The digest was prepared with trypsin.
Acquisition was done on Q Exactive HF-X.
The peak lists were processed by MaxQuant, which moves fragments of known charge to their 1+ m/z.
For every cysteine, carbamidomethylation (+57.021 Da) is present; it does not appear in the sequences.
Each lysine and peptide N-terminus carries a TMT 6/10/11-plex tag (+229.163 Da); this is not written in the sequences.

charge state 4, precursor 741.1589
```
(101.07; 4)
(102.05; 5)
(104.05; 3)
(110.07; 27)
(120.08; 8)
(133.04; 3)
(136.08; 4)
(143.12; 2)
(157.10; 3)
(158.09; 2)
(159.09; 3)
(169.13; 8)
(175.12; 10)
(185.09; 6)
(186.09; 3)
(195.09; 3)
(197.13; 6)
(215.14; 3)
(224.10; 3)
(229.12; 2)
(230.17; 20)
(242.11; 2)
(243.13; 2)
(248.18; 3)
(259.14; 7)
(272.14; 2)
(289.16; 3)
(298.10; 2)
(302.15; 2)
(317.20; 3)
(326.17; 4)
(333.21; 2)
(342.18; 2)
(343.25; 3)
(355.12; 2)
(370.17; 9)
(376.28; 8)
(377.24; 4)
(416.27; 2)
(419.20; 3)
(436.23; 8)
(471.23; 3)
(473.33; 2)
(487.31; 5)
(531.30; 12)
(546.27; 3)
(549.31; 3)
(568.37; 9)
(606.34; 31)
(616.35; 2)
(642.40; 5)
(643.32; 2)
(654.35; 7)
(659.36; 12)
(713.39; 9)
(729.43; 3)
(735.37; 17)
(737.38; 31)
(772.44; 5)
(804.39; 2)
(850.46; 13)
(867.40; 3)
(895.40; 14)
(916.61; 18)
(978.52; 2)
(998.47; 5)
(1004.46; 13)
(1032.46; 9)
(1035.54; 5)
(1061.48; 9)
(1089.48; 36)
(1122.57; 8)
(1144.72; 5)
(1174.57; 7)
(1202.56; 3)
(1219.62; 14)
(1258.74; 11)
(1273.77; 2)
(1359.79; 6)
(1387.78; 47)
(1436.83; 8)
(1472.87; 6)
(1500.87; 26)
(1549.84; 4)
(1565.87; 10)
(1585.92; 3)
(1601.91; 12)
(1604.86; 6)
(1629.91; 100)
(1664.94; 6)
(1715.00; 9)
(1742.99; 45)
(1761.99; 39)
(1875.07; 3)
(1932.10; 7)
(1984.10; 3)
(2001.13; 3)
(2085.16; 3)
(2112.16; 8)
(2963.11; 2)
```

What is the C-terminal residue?
Arginine (R).

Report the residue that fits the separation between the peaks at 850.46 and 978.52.
Delta = 128.06; match: glutamine (Q) (residue mass 128.06).

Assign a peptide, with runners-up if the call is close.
{"SVDQLEKEIELPSGQLMGLFNR": 0.99}

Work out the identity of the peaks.
Q immonium: 101.07
E immonium: 102.05
M immonium: 104.05
F immonium: 120.08
int(PS-CO): 157.10
y1-NH3: 158.09
y1: 175.12
int(PS): 185.09
int(GQ): 186.09
int(LE-CO): 215.14
int(PSG-H2O): 224.10
tag ion: 230.17
int(PSG): 242.11
int(LE): 243.13
y2-NH3: 272.14
y2: 289.16
int(LMG): 302.15
b1: 317.20
int(PSGQ): 370.17
b2: 416.27
y3-NH3: 419.20
y3: 436.23
int(EK): 487.31
b3: 531.30
y4: 549.31
y5: 606.34
int(EKE): 616.35
b4: 659.36
int(LEKE): 729.43
y6: 737.38
b5: 772.44
y7: 850.46
y8: 978.52
y9: 1035.54
y10: 1122.57
y11: 1219.62
b7: 1258.74
a8: 1359.79
b8: 1387.78
a9: 1472.87
b9: 1500.87
a10: 1601.91
b10: 1629.91
a11: 1715.00
b11: 1742.99
b14: 1984.10
b15: 2112.16

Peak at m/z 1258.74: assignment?
m/z 1258.74: b7, the first 7 residues (SVDQLEK), charge 1+.

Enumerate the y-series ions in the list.
y1, y2, y3, y4, y5, y6, y7, y8, y9, y10 and y11.

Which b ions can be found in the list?
b1, b2, b3, b4, b5, b7, b8, b9, b10, b11, b14 and b15.